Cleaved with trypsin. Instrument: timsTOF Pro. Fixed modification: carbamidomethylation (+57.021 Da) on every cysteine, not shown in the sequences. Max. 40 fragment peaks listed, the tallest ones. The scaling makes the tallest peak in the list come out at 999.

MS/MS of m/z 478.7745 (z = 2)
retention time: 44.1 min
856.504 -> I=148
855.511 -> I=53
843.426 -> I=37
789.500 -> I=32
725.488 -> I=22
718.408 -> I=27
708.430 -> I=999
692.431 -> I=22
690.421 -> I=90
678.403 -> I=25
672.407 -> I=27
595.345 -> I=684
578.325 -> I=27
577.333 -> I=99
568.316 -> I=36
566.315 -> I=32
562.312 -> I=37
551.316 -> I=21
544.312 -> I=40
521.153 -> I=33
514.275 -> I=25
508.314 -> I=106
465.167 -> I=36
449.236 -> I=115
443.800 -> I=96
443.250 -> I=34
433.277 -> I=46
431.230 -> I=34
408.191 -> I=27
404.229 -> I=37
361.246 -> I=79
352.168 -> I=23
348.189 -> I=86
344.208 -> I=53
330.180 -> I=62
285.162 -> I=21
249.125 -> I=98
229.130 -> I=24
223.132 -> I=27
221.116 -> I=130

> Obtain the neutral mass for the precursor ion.
955.534 Da; that is (m/z − 1.00728) times 2.

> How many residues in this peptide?
The peptide is 8 residues long.

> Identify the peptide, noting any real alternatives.
1) TFISFLTK (prob. 0.99)

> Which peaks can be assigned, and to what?
249.125	b2
361.246	y3
431.230	b4-H2O
449.236	b4
508.314	y4
577.333	y5-H2O
578.325	y5-NH3
595.345	y5
690.421	y6-H2O
708.430	y6
855.511	y7

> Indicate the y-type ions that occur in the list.
y3, y4, y5, y6 and y7.